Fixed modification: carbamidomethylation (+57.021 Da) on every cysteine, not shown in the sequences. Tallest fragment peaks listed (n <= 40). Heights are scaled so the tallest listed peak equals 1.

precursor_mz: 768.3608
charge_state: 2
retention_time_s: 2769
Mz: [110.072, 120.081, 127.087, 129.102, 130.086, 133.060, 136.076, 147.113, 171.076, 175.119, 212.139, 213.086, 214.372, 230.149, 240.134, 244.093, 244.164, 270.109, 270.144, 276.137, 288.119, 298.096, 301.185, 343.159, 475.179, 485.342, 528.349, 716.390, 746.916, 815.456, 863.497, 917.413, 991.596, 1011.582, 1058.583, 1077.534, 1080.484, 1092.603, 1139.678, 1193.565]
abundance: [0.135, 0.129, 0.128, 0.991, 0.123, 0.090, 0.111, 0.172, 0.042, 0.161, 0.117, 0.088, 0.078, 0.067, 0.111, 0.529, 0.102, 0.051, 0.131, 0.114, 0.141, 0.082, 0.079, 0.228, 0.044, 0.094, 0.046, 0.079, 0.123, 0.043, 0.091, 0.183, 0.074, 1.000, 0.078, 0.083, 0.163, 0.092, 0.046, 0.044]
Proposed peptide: DQVIYPDSVEDQK [90%]
Elemental formula: C66H102N16O26
Calculated mass: 1534.7151 Da
Precursor error: -5.3 ppm
Share of listed intensity explained: 40%
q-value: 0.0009
Observed mass: 1534.707 Da
Peak annotations: y1 +K 147.113, y8 917.413, y9 +Y 1080.484, y10 +I 1193.565, b2 +DQ 244.093, b3 +V 343.159, y1-H2O 129.102, y1-NH3 130.086, immonium Y 136.076

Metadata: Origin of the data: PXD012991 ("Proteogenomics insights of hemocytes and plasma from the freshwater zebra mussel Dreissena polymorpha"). Sample from Dreissena polymorpha. Digestion was done with trypsin. MS used: Q Exactive.